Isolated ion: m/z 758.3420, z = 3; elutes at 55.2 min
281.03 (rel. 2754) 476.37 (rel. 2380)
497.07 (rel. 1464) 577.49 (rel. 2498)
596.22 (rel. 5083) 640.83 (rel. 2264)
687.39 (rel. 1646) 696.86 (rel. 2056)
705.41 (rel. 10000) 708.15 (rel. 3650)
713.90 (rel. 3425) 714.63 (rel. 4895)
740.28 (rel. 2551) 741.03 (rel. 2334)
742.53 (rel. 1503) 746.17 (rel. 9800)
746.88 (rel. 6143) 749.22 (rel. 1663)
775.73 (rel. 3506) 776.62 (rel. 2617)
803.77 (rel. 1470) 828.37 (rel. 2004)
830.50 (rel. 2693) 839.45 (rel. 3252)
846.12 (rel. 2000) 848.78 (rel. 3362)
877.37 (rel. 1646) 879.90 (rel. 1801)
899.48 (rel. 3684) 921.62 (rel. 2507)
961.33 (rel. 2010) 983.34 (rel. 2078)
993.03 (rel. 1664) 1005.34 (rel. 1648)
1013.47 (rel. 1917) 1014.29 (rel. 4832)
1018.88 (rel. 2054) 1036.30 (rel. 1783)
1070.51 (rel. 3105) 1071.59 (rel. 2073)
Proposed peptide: FADYVSYFTSSQTAGATWDR 0.99
Error: -1.4 ppm
Matched intensity: 38%
Bonds covered: 7 of 19
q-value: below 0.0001
Observed mass: 2272.004 Da
Residues the ladder does not order: F1-V5, S6-Y7, T9-Q12, T13-A14, G15-A16, W18-R20
What each peak is: 476.37 = y3, 577.49 = y4, 596.22 = b5, 640.83 = y12(2+), 687.39 = y6-H2O, 705.41 = y6, 714.63 = y13(2+), 828.37 = b7-H2O, 830.50 = y15-H2O(2+), 839.45 = y15(2+), 848.78 = b16(2+), 877.37 = y8, 899.48 = b17(2+)

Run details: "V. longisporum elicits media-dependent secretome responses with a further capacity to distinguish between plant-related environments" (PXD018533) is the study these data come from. The sample originates from Verticillium longisporum. The sample: strain: Vl43; material: culture supernatant (exoproteome); medium: simulated xylem medium; time: 4 days in test medium after 4 days pre-culture. Enzymatic digestion was performed using trypsin. Fragmentation by CID; spectra measured on LTQ Orbitrap Velos. Fragments were measured at unit resolution, so match them within 0.5 m/z.